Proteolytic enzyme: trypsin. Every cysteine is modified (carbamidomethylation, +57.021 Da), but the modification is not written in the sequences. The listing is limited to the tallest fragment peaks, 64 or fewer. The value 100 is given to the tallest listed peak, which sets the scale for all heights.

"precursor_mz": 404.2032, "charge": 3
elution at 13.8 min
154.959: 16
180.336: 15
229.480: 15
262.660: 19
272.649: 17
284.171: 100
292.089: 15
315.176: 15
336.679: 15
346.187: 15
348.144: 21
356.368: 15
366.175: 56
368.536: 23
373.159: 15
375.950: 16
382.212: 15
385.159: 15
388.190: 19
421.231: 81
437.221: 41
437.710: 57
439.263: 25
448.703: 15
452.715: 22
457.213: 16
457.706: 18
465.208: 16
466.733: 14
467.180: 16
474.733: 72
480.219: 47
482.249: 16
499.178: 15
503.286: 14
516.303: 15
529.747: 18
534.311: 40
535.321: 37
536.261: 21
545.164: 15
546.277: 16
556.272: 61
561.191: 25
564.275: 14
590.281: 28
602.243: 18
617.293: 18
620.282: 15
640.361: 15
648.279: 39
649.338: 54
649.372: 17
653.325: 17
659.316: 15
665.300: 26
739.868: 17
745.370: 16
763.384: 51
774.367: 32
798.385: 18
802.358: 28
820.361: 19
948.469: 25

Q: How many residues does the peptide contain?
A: Residues: 10.

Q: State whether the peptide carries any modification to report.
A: No, there is none to report.

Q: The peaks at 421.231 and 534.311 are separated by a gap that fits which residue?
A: The spacing comes out at 113.080. That corresponds to leucine or isoleucine (L/I), residue mass 113.084.

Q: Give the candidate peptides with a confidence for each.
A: VYGQNDIHHK
Probability correct: 0.99

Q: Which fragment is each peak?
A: y2 (284.171) | y3 (421.231) | y8(2+) (474.733) | y9(2+) (556.272) | y7-NH3(2+) (437.710) | int DIH (366.175) | y5 (649.338) | y6 (763.384) | int NDIH (480.219) | y7-H2O(2+) (437.221) | y4 (534.311) | y8 (948.469) | y6-H2O (745.370) | y4-H2O (516.303)